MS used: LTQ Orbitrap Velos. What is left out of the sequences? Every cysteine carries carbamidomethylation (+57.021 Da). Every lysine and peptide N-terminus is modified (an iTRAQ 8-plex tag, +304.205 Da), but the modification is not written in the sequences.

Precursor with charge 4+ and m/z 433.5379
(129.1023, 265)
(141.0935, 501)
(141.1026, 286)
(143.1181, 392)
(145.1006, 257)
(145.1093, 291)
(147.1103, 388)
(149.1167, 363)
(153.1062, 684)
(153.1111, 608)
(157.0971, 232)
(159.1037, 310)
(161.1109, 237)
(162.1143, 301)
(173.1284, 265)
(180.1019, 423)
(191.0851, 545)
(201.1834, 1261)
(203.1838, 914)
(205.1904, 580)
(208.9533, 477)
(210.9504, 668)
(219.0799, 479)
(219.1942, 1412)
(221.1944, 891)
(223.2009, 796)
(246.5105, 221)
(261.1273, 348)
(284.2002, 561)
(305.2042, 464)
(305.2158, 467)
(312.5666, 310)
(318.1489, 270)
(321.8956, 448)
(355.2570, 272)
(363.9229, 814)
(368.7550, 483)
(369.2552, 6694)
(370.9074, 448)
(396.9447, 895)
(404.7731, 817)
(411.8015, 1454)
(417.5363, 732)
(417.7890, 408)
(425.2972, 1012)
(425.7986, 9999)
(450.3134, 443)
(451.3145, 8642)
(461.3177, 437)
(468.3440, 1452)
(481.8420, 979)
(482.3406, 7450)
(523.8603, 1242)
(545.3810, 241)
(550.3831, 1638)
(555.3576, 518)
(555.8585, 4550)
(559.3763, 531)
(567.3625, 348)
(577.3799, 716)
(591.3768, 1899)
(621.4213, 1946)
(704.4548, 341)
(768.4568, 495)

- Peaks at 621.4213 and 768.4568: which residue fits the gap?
  They sit 147.0355 apart, and that matches methionine (M) with oxidation (residue mass 147.0354).

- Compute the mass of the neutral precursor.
  1730.122 Da; that is (m/z − 1.00728) times 4.

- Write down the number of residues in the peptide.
  7 residues in total.

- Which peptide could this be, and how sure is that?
  KLIM[+15.9949]AVK (confidence 99%)

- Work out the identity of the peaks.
  int. M[+15.9949]A-CO = 191.09 | int. M[+15.9949]A = 219.08 | int. IM[+15.9949] = 261.13 | cleaved tag = 305.22 | int. M[+15.9949]AV = 318.15 | b1++ = 369.26 | p-CH4SO++++ = 417.54 | p-CH4SO++++ iso1 = 417.79 | b2++ = 425.80 | y1 = 451.31 | b3++ = 482.34 | y2 = 550.38 | b4++ = 555.86 | b5++ = 591.38 | y3 = 621.42 | y4-CH4SO = 704.45 | y4 = 768.46

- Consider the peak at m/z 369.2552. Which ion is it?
  m/z 369.2552 is due to b1++, that is, the first residue (K), charge 2+.